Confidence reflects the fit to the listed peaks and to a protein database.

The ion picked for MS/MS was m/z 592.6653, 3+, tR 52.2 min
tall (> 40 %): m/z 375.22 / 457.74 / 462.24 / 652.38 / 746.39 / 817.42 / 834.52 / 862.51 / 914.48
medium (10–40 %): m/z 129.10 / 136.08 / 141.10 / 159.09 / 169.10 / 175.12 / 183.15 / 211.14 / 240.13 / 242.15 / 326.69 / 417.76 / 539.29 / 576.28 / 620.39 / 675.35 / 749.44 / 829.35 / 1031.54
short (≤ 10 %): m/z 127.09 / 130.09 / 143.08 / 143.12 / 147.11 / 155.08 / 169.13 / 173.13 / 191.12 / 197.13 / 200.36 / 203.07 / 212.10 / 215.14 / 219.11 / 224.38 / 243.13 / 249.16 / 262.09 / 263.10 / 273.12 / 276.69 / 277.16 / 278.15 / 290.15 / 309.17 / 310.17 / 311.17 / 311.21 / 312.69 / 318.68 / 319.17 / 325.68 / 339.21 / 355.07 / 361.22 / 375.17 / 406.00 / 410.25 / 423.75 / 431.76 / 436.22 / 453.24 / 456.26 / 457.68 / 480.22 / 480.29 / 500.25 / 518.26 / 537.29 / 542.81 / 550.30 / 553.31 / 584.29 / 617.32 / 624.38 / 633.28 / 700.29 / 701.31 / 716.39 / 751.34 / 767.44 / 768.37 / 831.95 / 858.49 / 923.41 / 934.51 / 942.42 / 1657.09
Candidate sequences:
1. IEGRPVPLPAAVNPSMK - 99%
Chemical formula: C79H134N22O22S
Calculated mass: 1774.9764 Da
Intensity explained: 73%
Bonds covered: 14 of 16
Protein's organism: Paracoccus denitrificans
Neutral mass: 1774.974 Da
Stretches of unproven order: G3-R4, P14-S15
Identified fragments:
129.10  y1-H2O+
130.09  y1-NH3+
141.10  PA-CO internal
147.11  y1+
169.10  PA internal
169.13  PV-CO internal
183.15  PL-CO internal
197.13  PV internal
211.14  PL internal
212.10  NP internal
215.14  a2+
242.15  AAV internal
243.13  b2+
277.16  b5++
278.15  y2+
326.69  b6++
339.21  PAAV internal
375.22  b7++
410.25  GRPV internal
431.76  b8++
453.24  PAAVN internal
456.26  b4+
457.74  y9++
462.24  y4+
480.29  b9++
542.81  b11-NH3++
553.31  b5+
576.28  y5+
624.38  a6+
652.38  b6+
675.35  y6+
746.39  y7+
767.44  y15++
817.42  y8+
831.95  y16++
834.52  a8+
862.51  b8+
914.48  y9+
Likely also present: AAPAPAAAAPAGPSAETILK (3+, m/z 592.33): b2+ 143.08, b3+ 240.13, b4+ 311.17, b7+ 550.30, y8+ 858.49

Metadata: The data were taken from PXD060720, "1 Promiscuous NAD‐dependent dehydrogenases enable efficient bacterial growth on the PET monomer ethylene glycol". Sample species: Paracoccus denitrificans SD1. Sample conditions: material: cells. Proteolysis was carried out with trypsin. Instrument used: Orbitrap Exploris 480. Fragmentation used: HCD.